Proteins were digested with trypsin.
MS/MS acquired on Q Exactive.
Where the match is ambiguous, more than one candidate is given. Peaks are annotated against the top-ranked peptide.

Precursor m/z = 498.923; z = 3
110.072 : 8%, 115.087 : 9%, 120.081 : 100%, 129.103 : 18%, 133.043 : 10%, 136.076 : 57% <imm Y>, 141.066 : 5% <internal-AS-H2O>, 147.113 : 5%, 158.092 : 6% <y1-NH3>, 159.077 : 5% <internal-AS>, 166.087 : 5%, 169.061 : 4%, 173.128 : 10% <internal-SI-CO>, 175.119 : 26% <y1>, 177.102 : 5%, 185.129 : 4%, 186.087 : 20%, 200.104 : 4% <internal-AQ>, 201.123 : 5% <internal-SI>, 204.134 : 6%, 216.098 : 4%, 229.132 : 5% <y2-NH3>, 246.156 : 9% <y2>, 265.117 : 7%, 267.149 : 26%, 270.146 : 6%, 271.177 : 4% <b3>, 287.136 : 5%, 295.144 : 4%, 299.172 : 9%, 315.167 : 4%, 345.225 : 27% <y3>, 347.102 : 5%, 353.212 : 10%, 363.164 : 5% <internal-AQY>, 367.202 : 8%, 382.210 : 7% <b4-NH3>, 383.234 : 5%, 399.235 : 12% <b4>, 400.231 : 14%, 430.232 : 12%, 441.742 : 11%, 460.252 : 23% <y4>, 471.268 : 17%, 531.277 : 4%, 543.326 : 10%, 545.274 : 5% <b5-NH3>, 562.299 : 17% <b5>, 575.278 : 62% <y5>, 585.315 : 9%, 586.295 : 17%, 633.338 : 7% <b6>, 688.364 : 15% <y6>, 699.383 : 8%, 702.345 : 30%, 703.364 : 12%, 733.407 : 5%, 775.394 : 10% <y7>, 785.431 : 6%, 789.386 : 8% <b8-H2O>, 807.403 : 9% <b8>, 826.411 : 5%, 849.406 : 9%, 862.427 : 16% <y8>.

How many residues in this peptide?
The peptide has 14 residues.

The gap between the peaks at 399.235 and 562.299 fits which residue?
The gap equals 163.064 and corresponds to tyrosine (Y), which has a residue mass of 163.063.

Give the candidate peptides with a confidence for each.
{"KAAQYASSIDDVAR": "99%"}
Probable co-eluting peptide: FFGNTPEGK (2+, m/z 498.74): y1 147.113, y2 204.134, b2 295.144, y4 430.232, y5 531.277, y7 702.345, y8 849.406